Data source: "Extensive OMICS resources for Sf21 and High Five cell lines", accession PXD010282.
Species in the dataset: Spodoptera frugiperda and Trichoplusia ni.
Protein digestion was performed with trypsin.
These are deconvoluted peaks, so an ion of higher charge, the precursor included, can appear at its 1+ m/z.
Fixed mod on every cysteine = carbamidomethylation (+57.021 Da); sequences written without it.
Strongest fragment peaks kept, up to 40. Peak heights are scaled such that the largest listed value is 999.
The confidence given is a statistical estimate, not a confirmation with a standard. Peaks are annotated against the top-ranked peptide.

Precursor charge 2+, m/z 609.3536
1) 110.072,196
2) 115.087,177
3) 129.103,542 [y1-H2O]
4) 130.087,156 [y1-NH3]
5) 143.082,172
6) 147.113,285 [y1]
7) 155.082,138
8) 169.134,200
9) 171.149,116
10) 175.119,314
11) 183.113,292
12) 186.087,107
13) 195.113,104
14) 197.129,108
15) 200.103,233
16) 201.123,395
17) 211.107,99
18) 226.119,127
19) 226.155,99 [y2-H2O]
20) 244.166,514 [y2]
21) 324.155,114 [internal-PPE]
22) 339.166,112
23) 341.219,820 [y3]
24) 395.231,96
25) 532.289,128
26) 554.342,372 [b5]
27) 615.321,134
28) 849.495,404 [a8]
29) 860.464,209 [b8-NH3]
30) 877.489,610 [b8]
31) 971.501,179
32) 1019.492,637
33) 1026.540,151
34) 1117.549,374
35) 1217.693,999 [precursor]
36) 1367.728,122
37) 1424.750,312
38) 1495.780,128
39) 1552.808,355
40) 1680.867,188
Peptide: RVLANPPEPPK
ID confidence: 90%
Formula: C55H92N16O15
Monoisotopic mass: 1216.6928 Da
Explained intensity: 47%
Bonds covered: 4 of 10
Order not shown by the fragments: R1-N5, P6-E8